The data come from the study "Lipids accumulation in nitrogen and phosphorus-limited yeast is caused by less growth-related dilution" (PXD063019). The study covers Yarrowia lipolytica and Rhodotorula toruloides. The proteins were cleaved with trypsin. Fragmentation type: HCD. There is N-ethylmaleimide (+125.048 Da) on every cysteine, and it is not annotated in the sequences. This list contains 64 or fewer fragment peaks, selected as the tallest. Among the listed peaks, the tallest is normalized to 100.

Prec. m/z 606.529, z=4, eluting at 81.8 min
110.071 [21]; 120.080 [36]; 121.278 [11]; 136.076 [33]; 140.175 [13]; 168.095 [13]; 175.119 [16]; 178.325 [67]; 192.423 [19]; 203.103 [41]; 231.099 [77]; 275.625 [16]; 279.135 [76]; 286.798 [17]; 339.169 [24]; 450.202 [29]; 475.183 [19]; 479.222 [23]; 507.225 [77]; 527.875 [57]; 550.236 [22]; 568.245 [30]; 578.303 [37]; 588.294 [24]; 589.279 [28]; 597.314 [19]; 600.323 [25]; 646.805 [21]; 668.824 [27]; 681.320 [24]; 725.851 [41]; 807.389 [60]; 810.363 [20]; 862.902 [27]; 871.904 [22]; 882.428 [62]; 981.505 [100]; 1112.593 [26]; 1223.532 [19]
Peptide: HDLDSLEYNIYHTWMQETK
Reliability: 90%
Also possible: -
Modifications: none | Chemical formula: C108H155N27O35S | Matched intensity: 26% | Bonds covered: 6 of 18 | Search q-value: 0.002 | Measured neutral mass: 2422.087 Da
Explained peaks: y9 (1223.532); y10²⁺ (668.824); y11²⁺ (725.851); y12²⁺ (807.389); y13²⁺ (871.904); b5 (568.245); b6 (681.320); b7 (810.363); y13-H2O²⁺ (862.902); b5-H2O (550.236); imm. H (110.071); imm. Y (136.076)